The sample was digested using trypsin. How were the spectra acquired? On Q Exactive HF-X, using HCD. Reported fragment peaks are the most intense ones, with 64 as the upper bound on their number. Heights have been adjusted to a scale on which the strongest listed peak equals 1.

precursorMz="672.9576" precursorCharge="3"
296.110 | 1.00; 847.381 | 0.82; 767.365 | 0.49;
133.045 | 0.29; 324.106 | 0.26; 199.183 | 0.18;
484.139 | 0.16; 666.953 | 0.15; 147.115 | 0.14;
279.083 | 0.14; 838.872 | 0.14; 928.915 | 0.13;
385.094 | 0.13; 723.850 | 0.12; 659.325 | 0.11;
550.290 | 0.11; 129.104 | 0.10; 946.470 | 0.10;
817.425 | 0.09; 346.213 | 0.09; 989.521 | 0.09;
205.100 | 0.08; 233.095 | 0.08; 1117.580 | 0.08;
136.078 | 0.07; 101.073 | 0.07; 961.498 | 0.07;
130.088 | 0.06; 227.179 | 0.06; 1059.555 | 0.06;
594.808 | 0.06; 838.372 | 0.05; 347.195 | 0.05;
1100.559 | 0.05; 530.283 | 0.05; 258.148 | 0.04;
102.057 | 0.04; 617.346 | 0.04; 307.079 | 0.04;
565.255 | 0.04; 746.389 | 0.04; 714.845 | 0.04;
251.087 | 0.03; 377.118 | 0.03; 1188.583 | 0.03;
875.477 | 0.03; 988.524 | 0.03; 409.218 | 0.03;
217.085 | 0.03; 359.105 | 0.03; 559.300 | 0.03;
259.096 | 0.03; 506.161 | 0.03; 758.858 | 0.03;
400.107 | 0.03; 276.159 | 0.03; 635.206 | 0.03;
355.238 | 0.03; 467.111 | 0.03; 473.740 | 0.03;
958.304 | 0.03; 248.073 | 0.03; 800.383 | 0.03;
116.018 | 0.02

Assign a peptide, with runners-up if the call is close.
C(cam)YC(cam)SEEELEAERDAQK
ID confidence: near certain

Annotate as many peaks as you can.
296.110 a2, 847.381 y14++, 767.365 y13++, 133.045 a1, 324.106 b2, 484.139 b3, 666.953 precursor-H2O+++, 147.115 y1, 838.872 y14-NH3++, 928.915 y15++, 723.850 y12++, 659.325 y11++, 129.104 y1-H2O, 946.470 y8, 817.425 y7, 346.213 y3, 136.078 Imm-Y, 101.073 Imm-Q, 130.088 y1-NH3, 1059.555 y9, 594.808 y10++, 838.372 y14-H2O++, 530.283 y9++, 258.148 y2-NH3, 102.057 Imm-E, 617.346 y5, 565.255 y14+++, 746.389 y6, 714.845 y12-H2O++, 377.118 internal C(cam)SE, 409.218 y7++, 217.085 internal SE, 359.105 internal C(cam)SE-H2O, 259.096 internal EE, 506.161 internal C(cam)SEE, 758.858 y13-NH3++, 473.740 y8++, 958.304 b7, 248.073 internal C(cam)S